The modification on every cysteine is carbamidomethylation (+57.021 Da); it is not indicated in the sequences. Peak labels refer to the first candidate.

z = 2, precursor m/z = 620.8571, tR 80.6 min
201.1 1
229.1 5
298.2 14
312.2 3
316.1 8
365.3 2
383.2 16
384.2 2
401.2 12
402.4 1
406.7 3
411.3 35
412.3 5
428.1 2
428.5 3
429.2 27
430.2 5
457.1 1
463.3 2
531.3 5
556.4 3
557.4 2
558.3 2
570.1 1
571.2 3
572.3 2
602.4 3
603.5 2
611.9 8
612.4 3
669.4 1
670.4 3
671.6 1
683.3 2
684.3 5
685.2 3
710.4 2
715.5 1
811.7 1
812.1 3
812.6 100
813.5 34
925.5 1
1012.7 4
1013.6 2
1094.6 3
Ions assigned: y5 (531.3), y6 (602.4), y8 (812.6), y8++ (406.7), y10 (1012.7), b2 (229.1), b3 (316.1), b4 (429.2), b7 (710.4), b11 (1094.6), b3-H2O (298.2), b4-H2O (411.3), a2 (201.1), a4 (401.2), parent-H2O++ (611.9), b4-H2O iso1 (412.3), b4 iso1 (430.2), y8 iso1 (813.5), y10 iso1 (1013.6)
Proposed peptide: IDSIPIAN[+0.9840]GVIK
Confidence: 95%
Could also be: -
Mods: deamidation on N8
Chemical formula: C56H97N13O18
Theoretical neutral mass: 1239.7075 Da
Precursor mass error: -6.3 ppm
Bonds covered: 6 of 11
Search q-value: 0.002
Neutral mass: 1239.700 Da

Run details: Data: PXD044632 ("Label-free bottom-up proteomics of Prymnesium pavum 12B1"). Biological source: Prymnesium parvum. Cleaved with trypsin. Data were collected with CID fragmentation on Orbitrap Fusion. Fragment masses are of low resolution, good to about 0.5 m/z.